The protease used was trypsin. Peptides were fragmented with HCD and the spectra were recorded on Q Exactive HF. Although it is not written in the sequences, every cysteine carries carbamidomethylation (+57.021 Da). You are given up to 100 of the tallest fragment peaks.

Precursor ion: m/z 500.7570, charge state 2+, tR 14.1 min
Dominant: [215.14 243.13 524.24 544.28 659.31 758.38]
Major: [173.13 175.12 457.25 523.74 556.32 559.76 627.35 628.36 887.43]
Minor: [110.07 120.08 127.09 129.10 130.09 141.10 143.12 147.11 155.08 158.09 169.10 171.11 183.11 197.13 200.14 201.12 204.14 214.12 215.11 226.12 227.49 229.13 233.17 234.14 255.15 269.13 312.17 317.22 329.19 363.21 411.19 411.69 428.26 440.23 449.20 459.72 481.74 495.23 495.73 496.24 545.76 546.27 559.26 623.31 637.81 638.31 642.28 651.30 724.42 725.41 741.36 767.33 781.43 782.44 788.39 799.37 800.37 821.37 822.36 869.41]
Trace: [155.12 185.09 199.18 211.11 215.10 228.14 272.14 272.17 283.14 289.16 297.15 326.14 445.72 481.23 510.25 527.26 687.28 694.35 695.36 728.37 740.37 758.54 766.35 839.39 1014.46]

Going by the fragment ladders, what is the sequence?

At charge 2+, a precursor m/z of 500.7570 gives a neutral mass of 999.499 Da.

Beginning at water plus a proton (19.018), read the y ions from the C-terminus:
y1 175.12: +156.10 = R
y2 289.16: +114.04 = N
y4 457.25: +168.09 = a gap (could be A + P, in either order)
y5 544.28: +87.03 = S
y6 659.31: +115.03 = D
y7 758.38: +99.07 = V
y8 887.43: +129.05 = E
The whole peptide (MH+) lies 113.08 above the last y ion, matching L/I

Together the steps give LEVDS[168.09 Da]NR, with each open stretch written as its mass. Any L could be I.

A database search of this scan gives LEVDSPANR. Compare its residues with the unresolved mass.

The gap of 168.09 is PA, calculated 168.090.
Total: 999.499 Da calculated, 999.499 Da from the precursor.

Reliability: very strong
Peak assignments:
* 758.38 = y7
* 215.14 = a2
* 544.28 = y5
* 243.13 = b2
* 659.31 = y6
* 457.25 = y4
* 175.12 = y1
* 887.43 = y8
* 440.23 = y4-NH3
* 169.10 = int(PA)
* 869.41 = y8-H2O
* 229.13 = y4++
* 158.09 = y1-NH3
* 141.10 = int(PA-CO)
* 642.28 = y6-NH3
* 623.31 = b6-H2O
* 215.10 = int(VD)
* 283.14 = int(PAN)
* 527.26 = y5-NH3
* 289.16 = y2
* 185.09 = int(SP)
* 272.14 = y2-NH3
* 740.37 = y7-H2O